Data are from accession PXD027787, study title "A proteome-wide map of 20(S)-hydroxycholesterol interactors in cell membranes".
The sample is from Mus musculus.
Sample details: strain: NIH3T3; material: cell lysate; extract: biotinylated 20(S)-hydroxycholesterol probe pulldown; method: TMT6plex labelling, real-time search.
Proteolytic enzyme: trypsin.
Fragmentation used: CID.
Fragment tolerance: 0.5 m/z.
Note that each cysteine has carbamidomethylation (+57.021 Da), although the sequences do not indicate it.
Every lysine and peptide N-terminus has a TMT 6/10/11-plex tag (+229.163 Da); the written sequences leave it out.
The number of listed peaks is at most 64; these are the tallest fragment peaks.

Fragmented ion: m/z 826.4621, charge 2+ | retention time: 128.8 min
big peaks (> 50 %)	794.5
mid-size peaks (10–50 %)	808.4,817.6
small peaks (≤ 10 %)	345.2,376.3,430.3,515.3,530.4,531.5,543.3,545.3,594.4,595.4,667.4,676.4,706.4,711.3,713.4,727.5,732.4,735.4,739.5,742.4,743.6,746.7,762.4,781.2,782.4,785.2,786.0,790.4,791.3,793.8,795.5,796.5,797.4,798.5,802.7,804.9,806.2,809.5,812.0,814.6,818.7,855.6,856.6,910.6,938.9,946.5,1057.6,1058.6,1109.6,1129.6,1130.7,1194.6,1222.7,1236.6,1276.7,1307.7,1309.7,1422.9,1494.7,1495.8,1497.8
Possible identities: {"ISIYSNSIEAVAR": "strong"}
Modified residues: only the fixed ones; Elemental formula: C70[13C]4H123N18[15N]O23; Calculated monoisotopic mass: 1650.9144 Da; Cleavages seen: 2 of 12; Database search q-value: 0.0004; Protein match: Phospholipid-transporting ATPase 11C (Atp11c, Q9QZW0); Position in protein: 225-237; Taxon: Mus musculus; Precursor neutral mass: 1650.910 Da
Assigned peaks:
y10	1109.6
y12	1309.7
precursor-H2O^2+	817.6